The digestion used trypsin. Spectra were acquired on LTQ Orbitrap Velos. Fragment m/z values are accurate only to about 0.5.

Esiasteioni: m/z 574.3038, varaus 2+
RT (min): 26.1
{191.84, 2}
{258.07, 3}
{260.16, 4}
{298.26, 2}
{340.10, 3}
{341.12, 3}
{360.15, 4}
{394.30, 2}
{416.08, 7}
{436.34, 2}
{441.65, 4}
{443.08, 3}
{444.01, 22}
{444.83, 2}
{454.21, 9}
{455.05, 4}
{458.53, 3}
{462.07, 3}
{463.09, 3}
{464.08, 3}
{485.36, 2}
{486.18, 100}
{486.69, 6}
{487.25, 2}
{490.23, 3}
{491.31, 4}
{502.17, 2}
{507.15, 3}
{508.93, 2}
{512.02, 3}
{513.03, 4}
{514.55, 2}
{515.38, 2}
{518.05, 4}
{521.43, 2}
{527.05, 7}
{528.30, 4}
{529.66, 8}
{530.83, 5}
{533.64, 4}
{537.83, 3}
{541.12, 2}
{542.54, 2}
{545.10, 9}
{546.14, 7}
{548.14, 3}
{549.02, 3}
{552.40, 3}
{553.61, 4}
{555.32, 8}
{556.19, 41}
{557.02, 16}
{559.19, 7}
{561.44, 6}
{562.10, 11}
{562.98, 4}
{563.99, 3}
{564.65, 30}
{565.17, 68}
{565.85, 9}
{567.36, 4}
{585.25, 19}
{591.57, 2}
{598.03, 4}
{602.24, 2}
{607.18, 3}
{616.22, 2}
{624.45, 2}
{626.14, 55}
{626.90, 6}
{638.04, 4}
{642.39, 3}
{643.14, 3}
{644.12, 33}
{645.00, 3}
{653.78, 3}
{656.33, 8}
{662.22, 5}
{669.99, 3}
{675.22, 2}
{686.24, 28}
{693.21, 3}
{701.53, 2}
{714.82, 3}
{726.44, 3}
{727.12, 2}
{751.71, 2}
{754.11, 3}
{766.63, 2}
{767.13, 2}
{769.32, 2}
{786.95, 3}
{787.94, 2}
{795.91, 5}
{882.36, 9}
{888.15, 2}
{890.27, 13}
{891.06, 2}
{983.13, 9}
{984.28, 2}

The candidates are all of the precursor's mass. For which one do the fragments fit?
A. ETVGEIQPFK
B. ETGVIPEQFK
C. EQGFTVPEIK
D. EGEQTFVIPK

EQGFTVPEIK, choice C.

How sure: 98%
Assigned peaks: 260.16: y2, 486.18: y4, 585.25: y5, 686.24: y6, 890.27: y8, 258.07: b2, 462.07: b4, 662.22: b6, 444.01: b4-H2O, 545.10: b5-H2O, 644.12: b6-H2O, 565.17: precursor-H2O++, 444.83: b4-H2O M+1, 645.00: b6-H2O M+1